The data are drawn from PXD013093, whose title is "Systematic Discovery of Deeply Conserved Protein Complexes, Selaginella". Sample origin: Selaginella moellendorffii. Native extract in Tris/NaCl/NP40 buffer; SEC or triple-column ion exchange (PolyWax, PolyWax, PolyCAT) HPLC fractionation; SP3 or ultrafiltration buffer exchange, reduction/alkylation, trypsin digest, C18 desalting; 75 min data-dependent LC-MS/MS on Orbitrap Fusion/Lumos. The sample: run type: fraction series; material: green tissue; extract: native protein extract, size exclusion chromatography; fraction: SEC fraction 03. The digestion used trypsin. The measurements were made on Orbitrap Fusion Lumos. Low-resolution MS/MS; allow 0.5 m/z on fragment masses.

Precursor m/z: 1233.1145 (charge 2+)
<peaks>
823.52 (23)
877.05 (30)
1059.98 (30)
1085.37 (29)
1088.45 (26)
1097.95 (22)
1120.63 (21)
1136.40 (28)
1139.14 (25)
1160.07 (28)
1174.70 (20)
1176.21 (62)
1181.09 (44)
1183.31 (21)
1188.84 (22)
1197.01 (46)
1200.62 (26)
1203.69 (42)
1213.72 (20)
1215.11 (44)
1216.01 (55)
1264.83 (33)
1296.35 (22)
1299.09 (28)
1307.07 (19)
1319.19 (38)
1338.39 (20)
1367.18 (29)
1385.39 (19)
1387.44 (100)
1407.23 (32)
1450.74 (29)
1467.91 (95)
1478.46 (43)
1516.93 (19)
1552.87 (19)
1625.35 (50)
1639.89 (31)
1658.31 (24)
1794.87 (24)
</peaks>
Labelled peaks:
1203.69 → b11+
823.52 → b7-H2O+
Top hit: ELQLPFIFASGSEFGDSEIPGPK, low; FFETSAKTNQNVEDVFFTIAR selected as M+1, very low
Precursor neutral mass: 2464.214 Da